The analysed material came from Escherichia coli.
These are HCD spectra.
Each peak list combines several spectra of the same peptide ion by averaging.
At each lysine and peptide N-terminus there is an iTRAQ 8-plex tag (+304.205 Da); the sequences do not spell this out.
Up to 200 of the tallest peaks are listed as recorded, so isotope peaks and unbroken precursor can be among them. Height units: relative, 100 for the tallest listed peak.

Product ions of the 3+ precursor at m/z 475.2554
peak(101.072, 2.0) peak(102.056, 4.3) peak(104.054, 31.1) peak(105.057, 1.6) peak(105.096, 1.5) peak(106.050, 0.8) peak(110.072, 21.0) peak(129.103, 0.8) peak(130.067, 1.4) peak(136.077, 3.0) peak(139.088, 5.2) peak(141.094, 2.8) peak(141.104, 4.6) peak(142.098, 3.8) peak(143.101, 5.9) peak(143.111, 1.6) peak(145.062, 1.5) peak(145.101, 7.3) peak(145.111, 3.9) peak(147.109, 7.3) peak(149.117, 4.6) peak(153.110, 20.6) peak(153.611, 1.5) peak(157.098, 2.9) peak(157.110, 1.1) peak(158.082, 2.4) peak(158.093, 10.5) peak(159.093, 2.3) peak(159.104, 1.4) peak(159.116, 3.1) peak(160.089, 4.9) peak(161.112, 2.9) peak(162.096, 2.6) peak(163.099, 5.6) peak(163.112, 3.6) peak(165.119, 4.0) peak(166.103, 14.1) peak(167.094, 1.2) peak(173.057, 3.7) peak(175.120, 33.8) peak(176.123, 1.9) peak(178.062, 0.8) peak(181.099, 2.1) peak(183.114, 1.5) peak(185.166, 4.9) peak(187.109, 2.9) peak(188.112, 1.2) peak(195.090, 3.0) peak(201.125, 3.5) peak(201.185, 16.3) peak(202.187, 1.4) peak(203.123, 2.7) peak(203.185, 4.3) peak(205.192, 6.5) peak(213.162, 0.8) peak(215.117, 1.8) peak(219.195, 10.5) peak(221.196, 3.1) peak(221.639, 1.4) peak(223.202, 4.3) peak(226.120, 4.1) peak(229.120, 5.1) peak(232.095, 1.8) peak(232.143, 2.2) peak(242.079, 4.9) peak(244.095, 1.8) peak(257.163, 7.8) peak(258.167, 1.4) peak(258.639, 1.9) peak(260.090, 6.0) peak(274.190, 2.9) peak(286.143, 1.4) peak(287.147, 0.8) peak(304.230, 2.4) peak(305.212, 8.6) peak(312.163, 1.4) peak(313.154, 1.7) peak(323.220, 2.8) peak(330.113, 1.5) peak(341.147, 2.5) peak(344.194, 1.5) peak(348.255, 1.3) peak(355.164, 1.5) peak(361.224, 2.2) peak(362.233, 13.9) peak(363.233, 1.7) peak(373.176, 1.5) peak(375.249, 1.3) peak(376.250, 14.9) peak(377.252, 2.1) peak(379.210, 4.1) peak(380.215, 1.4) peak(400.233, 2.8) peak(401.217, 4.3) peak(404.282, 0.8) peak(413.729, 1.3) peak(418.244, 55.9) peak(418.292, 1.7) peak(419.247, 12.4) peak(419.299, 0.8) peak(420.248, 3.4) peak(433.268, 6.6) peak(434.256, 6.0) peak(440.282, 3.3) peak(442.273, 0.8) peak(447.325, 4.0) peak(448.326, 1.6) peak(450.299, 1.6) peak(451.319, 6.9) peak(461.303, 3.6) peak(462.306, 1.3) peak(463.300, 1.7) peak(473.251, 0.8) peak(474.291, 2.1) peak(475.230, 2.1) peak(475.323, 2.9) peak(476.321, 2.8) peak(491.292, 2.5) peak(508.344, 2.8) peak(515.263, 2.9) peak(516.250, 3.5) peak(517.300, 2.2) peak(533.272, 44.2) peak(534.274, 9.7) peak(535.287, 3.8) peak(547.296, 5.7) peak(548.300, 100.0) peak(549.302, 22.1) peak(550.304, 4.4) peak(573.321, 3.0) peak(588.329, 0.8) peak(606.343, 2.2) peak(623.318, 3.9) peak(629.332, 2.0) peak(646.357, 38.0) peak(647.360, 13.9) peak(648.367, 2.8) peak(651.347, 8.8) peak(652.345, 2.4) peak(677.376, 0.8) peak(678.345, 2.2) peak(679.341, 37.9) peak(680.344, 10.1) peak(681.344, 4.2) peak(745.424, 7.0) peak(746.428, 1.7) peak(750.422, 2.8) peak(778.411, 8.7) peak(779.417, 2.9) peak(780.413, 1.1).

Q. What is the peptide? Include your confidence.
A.
- AGDMVIDGSVR [near certain, 99%]

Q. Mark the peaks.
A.
y1: 175.120
y2: 274.190
y3: 361.224
y4: 418.244
y5: 533.272
y6: 646.357
y7: 745.424
b1: 376.250
b2: 433.268
b3: 548.300
b4: 679.341
b5: 778.411
y1-H2O: 157.110
y1-NH3: 158.093
y2-NH3: 257.163
y3-NH3: 344.194
y4-H2O: 400.233
y4-NH3: 401.217
y5-H2O: 515.263
y5-NH3: 516.250
y6-NH3: 629.332
a1: 348.255
a4: 651.347
a5: 750.422
int. GS: 145.062
int. SV-CO: 159.116
int. GD: 173.057
int. VI-CO: 185.166
int. SV: 187.109
int. ID-CO: 201.125
int. VI: 213.162
int. ID: 229.120
int. DGS-H2O: 242.079
int. DGS: 260.090
int. IDG: 286.143
int. IDGS: 373.176
Imm-M: 104.054
tag ion: 305.212
Imm-M isotope: 105.057
y1-NH3 isotope: 159.093
y1 isotope: 176.123
y2-NH3 isotope: 258.167
b1 isotope: 377.252
y4 isotope: 419.247
y4 2nd isotope: 420.248
y5 isotope: 534.274
b3 isotope: 549.302
b3 2nd isotope: 550.304
y6 isotope: 647.360
y6 2nd isotope: 648.367
a4 isotope: 652.345
b4 isotope: 680.344
b4 2nd isotope: 681.344
y7 isotope: 746.428
b5 isotope: 779.417
b5 2nd isotope: 780.413